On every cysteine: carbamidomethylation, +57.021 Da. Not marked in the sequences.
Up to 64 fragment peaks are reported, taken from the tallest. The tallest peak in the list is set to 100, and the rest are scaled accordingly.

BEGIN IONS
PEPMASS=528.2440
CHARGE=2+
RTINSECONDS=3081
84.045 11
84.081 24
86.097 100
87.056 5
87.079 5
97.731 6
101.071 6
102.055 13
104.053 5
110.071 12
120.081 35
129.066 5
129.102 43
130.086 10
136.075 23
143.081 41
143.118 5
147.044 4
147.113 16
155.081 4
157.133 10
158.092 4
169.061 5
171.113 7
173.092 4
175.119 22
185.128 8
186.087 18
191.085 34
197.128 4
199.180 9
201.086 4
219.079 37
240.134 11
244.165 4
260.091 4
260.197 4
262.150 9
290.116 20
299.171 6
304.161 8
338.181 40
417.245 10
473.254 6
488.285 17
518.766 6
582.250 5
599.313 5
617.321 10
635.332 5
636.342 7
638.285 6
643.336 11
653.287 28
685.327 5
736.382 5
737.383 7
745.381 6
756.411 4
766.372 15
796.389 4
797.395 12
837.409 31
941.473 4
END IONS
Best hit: SMALAEDYR (99%)
Chemical formula: C44H70N12O16S | Theoretical neutral mass: 1054.4753 Da | Precursor error: -1.8 ppm | Intensity explained: 48% | Cleavages seen: 6 of 8 | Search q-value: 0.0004 | Organism: Mus musculus | Residues whose order the peaks leave open: S1-M2, E6-D7
Explained peaks: 175.12: y1; 338.18: y2; 582.25: y4; 653.29: y5; 766.37: y6; 837.41: y7; 219.08: b2; 290.12: b3; 158.09: y1-NH3; 191.09: a2; 157.13: int. AL-CO; 173.09: int. AE-CO; 185.13: int. AL; 201.09: int. AE; 84.05: immonium E-H2O; 86.10: immonium L/I; 102.06: immonium E; 104.05: immonium M; 136.08: immonium Y

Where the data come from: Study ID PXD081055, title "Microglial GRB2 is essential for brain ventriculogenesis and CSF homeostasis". The sample comes from Mus musculus. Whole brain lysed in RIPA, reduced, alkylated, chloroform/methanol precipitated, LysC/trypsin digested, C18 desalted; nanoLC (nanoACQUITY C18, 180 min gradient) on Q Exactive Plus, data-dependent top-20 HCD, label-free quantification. The sample: material: whole brain; genotype: microglia-specific Grb2 knockout (Cx3cr1-Cre Grb2 fl/fl); health: hydrocephalus. The proteins had been digested by trypsin. The mass spectrometer used was Q Exactive Plus, with HCD as the fragmentation method.